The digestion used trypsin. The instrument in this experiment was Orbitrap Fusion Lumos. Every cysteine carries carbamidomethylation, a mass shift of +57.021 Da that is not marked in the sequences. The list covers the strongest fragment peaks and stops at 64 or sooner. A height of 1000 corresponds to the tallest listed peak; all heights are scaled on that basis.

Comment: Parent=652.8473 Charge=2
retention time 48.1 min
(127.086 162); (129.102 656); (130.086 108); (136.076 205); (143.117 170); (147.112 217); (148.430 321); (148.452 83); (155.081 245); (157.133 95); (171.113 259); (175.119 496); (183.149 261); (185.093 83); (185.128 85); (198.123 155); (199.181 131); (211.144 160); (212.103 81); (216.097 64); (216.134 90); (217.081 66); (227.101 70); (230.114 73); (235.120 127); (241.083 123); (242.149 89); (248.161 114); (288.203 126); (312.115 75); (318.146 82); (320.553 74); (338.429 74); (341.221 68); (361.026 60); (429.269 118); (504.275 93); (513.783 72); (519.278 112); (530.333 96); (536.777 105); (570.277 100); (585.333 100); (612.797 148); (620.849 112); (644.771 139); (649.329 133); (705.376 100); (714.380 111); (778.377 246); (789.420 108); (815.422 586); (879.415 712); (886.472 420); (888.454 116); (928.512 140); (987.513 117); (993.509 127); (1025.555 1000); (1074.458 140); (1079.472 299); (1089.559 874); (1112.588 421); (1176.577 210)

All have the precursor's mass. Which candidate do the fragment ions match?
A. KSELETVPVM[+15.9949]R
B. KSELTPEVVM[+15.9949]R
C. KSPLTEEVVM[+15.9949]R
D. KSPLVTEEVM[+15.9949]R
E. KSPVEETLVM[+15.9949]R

Option C. A count of matched b and y ions gives 4 for A, 5 for B, 7 for C, 5 for D and 4 for E.

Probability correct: 99%
Explained peaks:
y1 175.119
y5 649.329
y6 778.377
y7 879.415
y9 1089.559
y10 1176.577
b2 216.134
y5-CH4SO 585.333
y6-CH4SO 714.380
y7-CH4SO 815.422
y8-CH4SO 928.512
y9-CH4SO 1025.555
y9-NH3++ 536.777
y10-CH4SO 1112.588
b2-H2O 198.123
precursor-CH4SO++ 620.849
int. PLTEE 570.277